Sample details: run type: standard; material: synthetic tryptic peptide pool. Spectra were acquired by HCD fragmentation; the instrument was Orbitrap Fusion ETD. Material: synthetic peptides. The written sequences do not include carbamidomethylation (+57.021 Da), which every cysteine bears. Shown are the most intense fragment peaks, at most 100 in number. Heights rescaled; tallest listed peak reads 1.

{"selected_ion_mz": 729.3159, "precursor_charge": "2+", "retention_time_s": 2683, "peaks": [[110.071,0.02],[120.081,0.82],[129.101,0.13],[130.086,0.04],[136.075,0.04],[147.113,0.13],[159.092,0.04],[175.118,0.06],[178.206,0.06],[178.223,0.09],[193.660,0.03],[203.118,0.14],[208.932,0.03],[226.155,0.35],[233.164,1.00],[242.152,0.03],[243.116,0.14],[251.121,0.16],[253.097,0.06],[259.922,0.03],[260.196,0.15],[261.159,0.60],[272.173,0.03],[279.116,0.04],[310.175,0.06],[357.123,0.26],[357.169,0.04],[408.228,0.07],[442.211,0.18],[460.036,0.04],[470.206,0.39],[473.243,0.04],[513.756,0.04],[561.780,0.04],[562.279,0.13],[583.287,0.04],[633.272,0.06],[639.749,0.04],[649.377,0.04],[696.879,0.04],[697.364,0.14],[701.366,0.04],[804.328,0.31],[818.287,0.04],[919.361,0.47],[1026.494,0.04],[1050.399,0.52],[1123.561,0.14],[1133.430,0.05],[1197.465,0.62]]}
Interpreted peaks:
y1 147.113
y2 310.175
y3 473.243
y4 633.272
y6 804.328
y7 919.361
y8 1050.399
y9 1197.465
b2 261.159
b3 408.228
y1-H2O 129.101
y1-NH3 130.086
a2 233.164
int FM-CO 251.121
int FM 279.116
imm(F) 120.081
imm(Y) 136.075
Likeliest peptide: FLFMDGNCYYK, almost certain
Calculated monoisotopic mass: 1456.6155 Da
Precursor mass error: +1.2 ppm
Precursor neutral mass: 1456.617 Da
Order taken from the database: F1-L2, G6-N7